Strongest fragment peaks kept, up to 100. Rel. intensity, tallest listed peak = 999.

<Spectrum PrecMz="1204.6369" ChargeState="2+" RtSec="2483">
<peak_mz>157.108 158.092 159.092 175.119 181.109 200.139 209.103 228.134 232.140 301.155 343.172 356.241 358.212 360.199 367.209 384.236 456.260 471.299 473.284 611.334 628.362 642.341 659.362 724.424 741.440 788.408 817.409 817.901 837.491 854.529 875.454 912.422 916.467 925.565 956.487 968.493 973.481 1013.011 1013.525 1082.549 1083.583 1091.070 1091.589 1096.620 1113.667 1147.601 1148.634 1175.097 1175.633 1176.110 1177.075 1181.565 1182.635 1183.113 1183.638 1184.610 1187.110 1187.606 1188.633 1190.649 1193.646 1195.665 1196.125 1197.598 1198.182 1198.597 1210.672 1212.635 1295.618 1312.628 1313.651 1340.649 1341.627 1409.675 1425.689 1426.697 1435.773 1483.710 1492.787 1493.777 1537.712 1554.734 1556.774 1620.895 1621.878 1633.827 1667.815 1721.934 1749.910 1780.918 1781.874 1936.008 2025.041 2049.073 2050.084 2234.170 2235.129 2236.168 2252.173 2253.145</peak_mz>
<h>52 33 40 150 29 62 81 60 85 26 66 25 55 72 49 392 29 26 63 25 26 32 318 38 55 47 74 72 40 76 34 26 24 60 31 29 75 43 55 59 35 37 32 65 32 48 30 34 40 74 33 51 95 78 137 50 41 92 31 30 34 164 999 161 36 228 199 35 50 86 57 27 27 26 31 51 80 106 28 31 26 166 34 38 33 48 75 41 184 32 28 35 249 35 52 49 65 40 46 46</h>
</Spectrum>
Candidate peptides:
#1 NLRPFLIAGNNPQGQEWLQGR (99%)
Modified residues: none
Elemental formula: C107H166N34O30
Error: +3.5 ppm
Explained intensity: 70%
Bond coverage: 18 of 20
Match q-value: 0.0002
Protein match: 12S seed storage protein CRB (CRB, P15456)
Species: Arabidopsis thaliana
Measured neutral mass: 2407.259 Da
Residues whose order the peaks leave open: P4-F5, P12-Q13
Fragment assignments: y1-H2O at 157.108, y1-NH3 at 158.092, imm(W) at 159.092, y1 at 175.119, a2 at 200.139, b2 at 228.134, y2 at 232.140, y3-NH3 at 343.172, a3 at 356.241, int. PFL at 358.212, y3 at 360.199, b3-NH3 at 367.209, b3 at 384.236, y4-NH3 at 456.260, int. PFLI at 471.299, y4 at 473.284, b5-NH3 at 611.334, b5 at 628.362, y5-NH3 at 642.341, y5 at 659.362, b6-NH3 at 724.424, b6 at 741.440, y6 at 788.408, b7-NH3 at 837.491, b7 at 854.529, b16 2+ at 875.454, y7 at 916.467, b8 at 925.565, b17 2+ at 968.493, y8 at 973.481, y18 2+ at 1013.011, y19-NH3 2+ at 1082.549, y19 2+ at 1091.070, b10 at 1096.620, y20 2+ at 1147.601, y10-NH3 at 1181.565, b11-NH3 at 1193.646, precursor-NH3 2+ at 1196.125, y10 at 1198.597, b11 at 1210.672, y11-NH3 at 1295.618, y11 at 1312.628, y12-NH3 at 1409.675, y12 at 1426.697, b13 at 1435.773, y13 at 1483.710, b14 at 1492.787, y14-NH3 at 1537.712, y14 at 1554.734, y15 at 1667.815, b16 at 1749.910, y16 at 1780.918, b17 at 1936.008, y18 at 2025.041, b18 at 2049.073, b18 13C at 2050.084, b20 at 2234.170

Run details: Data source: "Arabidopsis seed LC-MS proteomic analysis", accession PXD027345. Biological source: Arabidopsis thaliana. Sample conditions: strain: Columbia-0; material: germinating seeds; genotype: wild type; extract: total protein, chloroform/methanol precipitation, tryptic digest. Protease for the digest: trypsin. MS instrument: Q Exactive HF | fragmentation: HCD.